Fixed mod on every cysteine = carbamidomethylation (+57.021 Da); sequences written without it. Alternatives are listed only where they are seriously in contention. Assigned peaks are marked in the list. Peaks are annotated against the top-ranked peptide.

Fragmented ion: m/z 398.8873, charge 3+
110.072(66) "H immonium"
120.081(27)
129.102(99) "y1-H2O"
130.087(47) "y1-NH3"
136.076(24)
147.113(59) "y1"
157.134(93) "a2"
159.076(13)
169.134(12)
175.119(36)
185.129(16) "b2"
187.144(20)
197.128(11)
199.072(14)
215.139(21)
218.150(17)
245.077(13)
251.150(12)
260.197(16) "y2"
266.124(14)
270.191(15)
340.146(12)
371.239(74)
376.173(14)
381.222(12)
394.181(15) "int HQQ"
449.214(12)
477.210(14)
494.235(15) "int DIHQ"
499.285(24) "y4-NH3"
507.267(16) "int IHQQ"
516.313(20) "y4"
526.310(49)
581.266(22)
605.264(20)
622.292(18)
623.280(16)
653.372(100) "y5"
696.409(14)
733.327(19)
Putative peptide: ALEDIHQQLK [0.99]
Mods: none; Elemental formula: C52H87N15O17; Monoisotopic mass: 1193.6404 Da; Cleavages seen: 5 of 9; Source protein: Lambda crystallin-like protein (406119, A0A7M6UCJ0); Position in protein: 44-53; Taxon: Apis mellifera; Order not fixed by the main ion series: A1-L2, E3-I5

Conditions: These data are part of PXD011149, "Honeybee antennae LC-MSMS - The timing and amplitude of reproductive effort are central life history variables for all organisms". Organism of origin: Apis mellifera. Nurse bee antennae homogenized in liquid nitrogen, urea/thiourea/CHAPS lysis, trypsin digestion, high pH reversed-phase fractionation into 7 fractions; nano-LC-MS/MS on Q Exactive HF with EASY-nLC 1200; label-free quantification in PEAKS. The enzyme used for digestion was trypsin.